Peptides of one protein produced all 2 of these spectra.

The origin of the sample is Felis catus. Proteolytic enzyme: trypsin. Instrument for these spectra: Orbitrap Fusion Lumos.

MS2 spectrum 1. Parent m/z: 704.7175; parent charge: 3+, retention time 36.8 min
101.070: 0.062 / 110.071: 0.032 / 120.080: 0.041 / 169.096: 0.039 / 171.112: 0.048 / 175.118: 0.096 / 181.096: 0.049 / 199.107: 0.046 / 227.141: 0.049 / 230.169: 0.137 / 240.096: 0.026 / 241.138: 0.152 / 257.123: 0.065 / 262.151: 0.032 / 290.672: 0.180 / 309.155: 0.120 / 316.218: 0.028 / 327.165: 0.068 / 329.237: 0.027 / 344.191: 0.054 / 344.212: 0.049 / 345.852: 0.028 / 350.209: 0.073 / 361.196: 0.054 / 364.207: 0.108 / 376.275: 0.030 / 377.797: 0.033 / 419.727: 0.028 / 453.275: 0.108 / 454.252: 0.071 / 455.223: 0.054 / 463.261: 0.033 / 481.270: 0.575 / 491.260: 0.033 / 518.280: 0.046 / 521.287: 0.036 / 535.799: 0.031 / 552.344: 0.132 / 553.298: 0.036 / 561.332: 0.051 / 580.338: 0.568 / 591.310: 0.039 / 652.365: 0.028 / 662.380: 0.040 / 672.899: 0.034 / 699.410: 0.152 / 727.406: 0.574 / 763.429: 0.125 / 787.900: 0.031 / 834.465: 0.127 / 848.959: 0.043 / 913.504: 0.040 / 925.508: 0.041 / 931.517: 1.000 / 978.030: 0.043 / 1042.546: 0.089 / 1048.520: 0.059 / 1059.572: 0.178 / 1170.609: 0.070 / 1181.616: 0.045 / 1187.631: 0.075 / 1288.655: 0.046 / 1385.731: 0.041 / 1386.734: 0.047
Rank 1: [TMT6plex]-GGHVFPTQQPATTTVVSR
Confidence: 0.99
Interpreted peaks:
101.070: 0.062 [Q immonium] / 110.071: 0.032 [H immonium] / 120.080: 0.041 [F immonium] / 169.096: 0.039 [int. PA] / 171.112: 0.048 [int. PT-CO] / 175.118: 0.096 [y1] / 181.096: 0.049 [int. PT-H2O] / 199.107: 0.046 [int. PT] / 227.141: 0.049 [?] / 230.169: 0.137 [tag ion] / 240.096: 0.026 [?] / 241.138: 0.152 [b3²⁺] / 257.123: 0.065 [int. QQ] / 262.151: 0.032 [y2] / 290.672: 0.180 [b4²⁺] / 309.155: 0.120 [int. PTQ-H2O] / 316.218: 0.028 [a2] / 327.165: 0.068 [int. PTQ] / 329.237: 0.027 [?] / 344.191: 0.054 [y3-NH3] / 344.212: 0.049 [b2] / 345.852: 0.028 [?] / 350.209: 0.073 [?] / 361.196: 0.054 [?] / 364.207: 0.108 [b5²⁺] / 376.275: 0.030 [?] / 377.797: 0.033 [?] / 419.727: 0.028 [?] / 453.275: 0.108 [a3] / 454.252: 0.071 [b7-H2O²⁺] / 455.223: 0.054 [int. PTQQ] / 463.261: 0.033 [b7²⁺] / 481.270: 0.575 [b3] / 491.260: 0.033 [?] / 518.280: 0.046 [b8-H2O²⁺] / 521.287: 0.036 [y10-H2O²⁺] / 535.799: 0.031 [?] / 552.344: 0.132 [a4] / 553.298: 0.036 [?] / 561.332: 0.051 [y5] / 580.338: 0.568 [b4] / 591.310: 0.039 [b9²⁺] / 652.365: 0.028 [?] / 662.380: 0.040 [y6] / 672.899: 0.034 [?] / 699.410: 0.152 [a5] / 727.406: 0.574 [b5] / 763.429: 0.125 [y7] / 787.900: 0.031 [?] / 834.465: 0.127 [y8] / 848.959: 0.043 [?] / 913.504: 0.040 [y9-H2O] / 925.508: 0.041 [b7] / 931.517: 1.000 [y9] / 978.030: 0.043 [?] / 1042.546: 0.089 [y10-NH3] / 1048.520: 0.059 [?] / 1059.572: 0.178 [y10] / 1170.609: 0.070 [y11-NH3] / 1181.616: 0.045 [b9] / 1187.631: 0.075 [y11] / 1288.655: 0.046 [?] / 1385.731: 0.041 [y13] / 1386.734: 0.047 [y13 13C]

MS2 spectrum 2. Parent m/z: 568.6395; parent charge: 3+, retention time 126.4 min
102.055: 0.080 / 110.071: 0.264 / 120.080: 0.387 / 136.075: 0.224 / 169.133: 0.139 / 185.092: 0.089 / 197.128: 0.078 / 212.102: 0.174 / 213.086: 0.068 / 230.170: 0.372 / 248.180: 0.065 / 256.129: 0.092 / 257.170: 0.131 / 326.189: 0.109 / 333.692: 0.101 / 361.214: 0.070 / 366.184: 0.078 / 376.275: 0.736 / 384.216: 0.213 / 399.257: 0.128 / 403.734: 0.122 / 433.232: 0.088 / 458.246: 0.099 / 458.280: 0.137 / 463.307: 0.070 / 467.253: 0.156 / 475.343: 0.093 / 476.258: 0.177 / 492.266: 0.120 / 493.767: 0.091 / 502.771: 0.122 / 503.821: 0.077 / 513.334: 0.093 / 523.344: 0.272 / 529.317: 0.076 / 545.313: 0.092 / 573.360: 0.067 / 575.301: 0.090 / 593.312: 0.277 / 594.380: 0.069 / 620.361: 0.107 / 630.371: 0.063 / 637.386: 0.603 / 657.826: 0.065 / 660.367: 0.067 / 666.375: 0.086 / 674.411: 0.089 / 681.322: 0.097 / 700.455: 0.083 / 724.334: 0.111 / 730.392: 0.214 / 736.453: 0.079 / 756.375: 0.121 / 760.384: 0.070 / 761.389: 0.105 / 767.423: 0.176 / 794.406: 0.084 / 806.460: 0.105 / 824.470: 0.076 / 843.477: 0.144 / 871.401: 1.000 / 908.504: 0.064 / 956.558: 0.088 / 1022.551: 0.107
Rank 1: [TMT6plex]-DFTYDPVNFK[TMT6plex]
Confidence: 0.99
Interpreted peaks:
102.055: 0.080 [?] / 110.071: 0.264 [?] / 120.080: 0.387 [F immonium] / 136.075: 0.224 [Y immonium] / 169.133: 0.139 [int. PV-CO] / 185.092: 0.089 [int. DP-CO] / 197.128: 0.078 [int. PV] / 212.102: 0.174 [?] / 213.086: 0.068 [int. DP] / 230.170: 0.372 [tag ion] / 248.180: 0.065 [?] / 256.129: 0.092 [?] / 257.170: 0.131 [?] / 326.189: 0.109 [?] / 333.692: 0.101 [?] / 361.214: 0.070 [?] / 366.184: 0.078 [?] / 376.275: 0.736 [y1] / 384.216: 0.213 [?] / 399.257: 0.128 [?] / 403.734: 0.122 [?] / 433.232: 0.088 [?] / 458.246: 0.099 [?] / 458.280: 0.137 [?] / 463.307: 0.070 [?] / 467.253: 0.156 [?] / 475.343: 0.093 [?] / 476.258: 0.177 [?] / 492.266: 0.120 [b2] / 493.767: 0.091 [?] / 502.771: 0.122 [?] / 503.821: 0.077 [?] / 513.334: 0.093 [?] / 523.344: 0.272 [y2] / 529.317: 0.076 [?] / 545.313: 0.092 [?] / 573.360: 0.067 [?] / 575.301: 0.090 [b3-H2O] / 593.312: 0.277 [b3] / 594.380: 0.069 [?] / 620.361: 0.107 [y3-NH3] / 630.371: 0.063 [?] / 637.386: 0.603 [y3] / 657.826: 0.065 [?] / 660.367: 0.067 [?] / 666.375: 0.086 [?] / 674.411: 0.089 [?] / 681.322: 0.097 [?] / 700.455: 0.083 [?] / 724.334: 0.111 [?] / 730.392: 0.214 [?] / 736.453: 0.079 [y4] / 756.375: 0.121 [b4] / 760.384: 0.070 [?] / 761.389: 0.105 [?] / 767.423: 0.176 [?] / 794.406: 0.084 [?] / 806.460: 0.105 [?] / 824.470: 0.076 [?] / 843.477: 0.144 [?] / 871.401: 1.000 [b5] / 908.504: 0.064 [?] / 956.558: 0.088 [?] / 1022.551: 0.107 [?]

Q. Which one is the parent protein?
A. P-type domain-containing protein (MGAM, A0ABI7Z024).